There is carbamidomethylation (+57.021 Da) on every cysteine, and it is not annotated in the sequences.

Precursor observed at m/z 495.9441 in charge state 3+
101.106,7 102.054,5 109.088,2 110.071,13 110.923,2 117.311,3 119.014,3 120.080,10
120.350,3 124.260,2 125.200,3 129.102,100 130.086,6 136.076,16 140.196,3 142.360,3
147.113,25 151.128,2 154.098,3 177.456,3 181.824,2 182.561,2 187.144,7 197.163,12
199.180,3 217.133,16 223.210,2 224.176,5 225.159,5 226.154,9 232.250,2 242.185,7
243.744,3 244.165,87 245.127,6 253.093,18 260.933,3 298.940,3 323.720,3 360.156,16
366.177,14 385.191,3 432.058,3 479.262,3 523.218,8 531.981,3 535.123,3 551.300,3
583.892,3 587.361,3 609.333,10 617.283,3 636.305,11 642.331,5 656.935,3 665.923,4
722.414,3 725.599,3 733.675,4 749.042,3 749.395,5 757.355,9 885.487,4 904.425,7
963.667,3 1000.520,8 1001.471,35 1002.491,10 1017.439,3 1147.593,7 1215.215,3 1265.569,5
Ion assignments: y1 at 147.113, y2 at 244.165, y5 at 609.333, y6 at 722.414, y7 at 885.487, y8 at 1000.520, y9 at 1147.593, b2 at 242.185, y1-H2O at 129.102, y1-NH3 at 130.086, y2-H2O at 226.154, b2-H2O at 224.176, b2-NH3 at 225.159, a1 at 101.106, internal PFD at 360.156, internal IHD at 366.177, internal IIHD at 479.262, internal PFDY at 523.218, internal PFDYI at 636.305, imm. H at 110.071, imm. F at 120.080, imm. Y at 136.076
Call: KLPFDYIIHDPK
Confidence: 99%
Runners-up: none
Chemical formula: C72H108N16O18
Precursor mass error: +5.2 ppm
Source protein: Protein GREB1 (GREB1, Q4ZG55)
Protein positions: 1407-1418

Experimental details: The specimen is from Homo sapiens. The digest was prepared with trypsin. How were the ions fragmented? By HCD.